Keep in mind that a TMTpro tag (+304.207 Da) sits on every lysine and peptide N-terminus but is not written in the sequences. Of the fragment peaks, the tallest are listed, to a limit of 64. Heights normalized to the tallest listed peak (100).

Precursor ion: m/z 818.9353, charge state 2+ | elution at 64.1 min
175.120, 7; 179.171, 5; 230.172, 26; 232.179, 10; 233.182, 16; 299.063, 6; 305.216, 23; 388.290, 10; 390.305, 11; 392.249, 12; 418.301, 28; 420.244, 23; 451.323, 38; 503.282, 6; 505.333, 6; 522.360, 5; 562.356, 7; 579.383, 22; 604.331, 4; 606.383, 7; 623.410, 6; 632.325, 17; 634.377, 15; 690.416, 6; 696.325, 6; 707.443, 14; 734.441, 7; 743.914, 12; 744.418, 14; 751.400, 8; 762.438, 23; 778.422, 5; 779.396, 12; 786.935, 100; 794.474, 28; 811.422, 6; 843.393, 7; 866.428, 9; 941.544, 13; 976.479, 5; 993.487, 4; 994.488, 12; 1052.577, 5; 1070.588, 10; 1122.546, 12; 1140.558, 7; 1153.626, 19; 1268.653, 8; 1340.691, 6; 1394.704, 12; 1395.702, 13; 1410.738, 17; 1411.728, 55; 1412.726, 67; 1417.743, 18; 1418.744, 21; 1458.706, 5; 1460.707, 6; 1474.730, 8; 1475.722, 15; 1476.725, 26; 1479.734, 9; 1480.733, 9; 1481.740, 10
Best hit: DM[+15.9949]EFSQQK (prob. 0.99)
Mods: oxidation on M2
Intensity explained: 42%
Cleavages seen: 7 of 7
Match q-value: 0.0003
Source protein: SURP and G-patch domain-containing protein 2 (Sugp2, Q8CH09)
Protein positions: 986-993
Taxon: Mus musculus
Precursor neutral mass: 1635.856 Da
Ions assigned:
305.22  cleaved tag
392.25  a1+
420.24  b1+
451.32  y1+
503.28  b2-CH4SO+
562.36  y2-NH3+
579.38  y2+
632.33  b3-CH4SO+
690.42  y3-NH3+
696.33  b3+
707.44  y3+
779.40  b4-CH4SO+
786.94  precursor-CH4SO++
794.47  y4+
843.39  b4+
866.43  b5-CH4SO+
941.54  y5+
994.49  b6-CH4SO+
1052.58  y6-H2O+
1070.59  y6+
1122.55  b7-CH4SO+
1153.63  y7-CH4SO+

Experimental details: Organism(s): Mus musculus. Experimental condition: run type: fraction series; material: cerebellum; fraction: 64. The digestion used trypsin. Data were collected with HCD fragmentation on Orbitrap Exploris 480.